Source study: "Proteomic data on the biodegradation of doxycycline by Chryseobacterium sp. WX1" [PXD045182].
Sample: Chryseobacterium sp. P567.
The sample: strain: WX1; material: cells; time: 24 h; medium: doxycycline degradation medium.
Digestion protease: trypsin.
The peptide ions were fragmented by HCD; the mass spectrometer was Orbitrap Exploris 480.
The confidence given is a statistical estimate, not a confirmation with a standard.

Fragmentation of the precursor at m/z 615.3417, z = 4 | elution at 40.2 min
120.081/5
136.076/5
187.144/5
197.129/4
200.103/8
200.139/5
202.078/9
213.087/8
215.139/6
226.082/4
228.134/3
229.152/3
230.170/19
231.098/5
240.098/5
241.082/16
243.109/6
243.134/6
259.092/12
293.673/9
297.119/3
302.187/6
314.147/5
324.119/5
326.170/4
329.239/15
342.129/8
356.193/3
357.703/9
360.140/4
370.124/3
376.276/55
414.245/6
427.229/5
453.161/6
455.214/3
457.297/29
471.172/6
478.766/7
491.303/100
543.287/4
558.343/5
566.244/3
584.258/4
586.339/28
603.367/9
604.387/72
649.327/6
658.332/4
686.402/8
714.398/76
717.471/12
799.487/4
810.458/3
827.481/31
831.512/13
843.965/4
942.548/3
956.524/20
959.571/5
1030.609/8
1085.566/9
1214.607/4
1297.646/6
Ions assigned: TL-CO internal at 187.144, TL-H2O internal at 197.129, AQ internal at 200.103, NL-CO internal at 200.139, ET-H2O internal at 213.087, TL internal at 215.139, NL internal at 228.134, intact tag at 230.170, ET internal at 231.098, EE-H2O internal at 241.082, QN internal at 243.109, IE internal at 243.134, EE internal at 259.092, AQN internal at 314.147, b1 at 329.239, EET-H2O internal at 342.129, QNL internal at 356.193, EET internal at 360.140, y1 at 376.276, LAQN internal at 427.229, b2 at 457.297, y2 at 491.303, a3 at 558.343, b3 at 586.339, y3 at 604.387, a4 at 686.402, b4 at 714.398, y4 at 717.471, a5 at 799.487, b5-NH3 at 810.458, b5 at 827.481, y5 at 831.512, y6-NH3 at 942.548, b6 at 956.524, y6 at 959.571, y7 at 1030.609, b7 at 1085.566, b8 at 1214.607, b9-H2O at 1297.646
What it could be:
  (tmt)-VQEQIEEETLAQNLIDK(tmt) (prob. 99%)
Error: +0.4 ppm
Cleavages seen: 15 of 16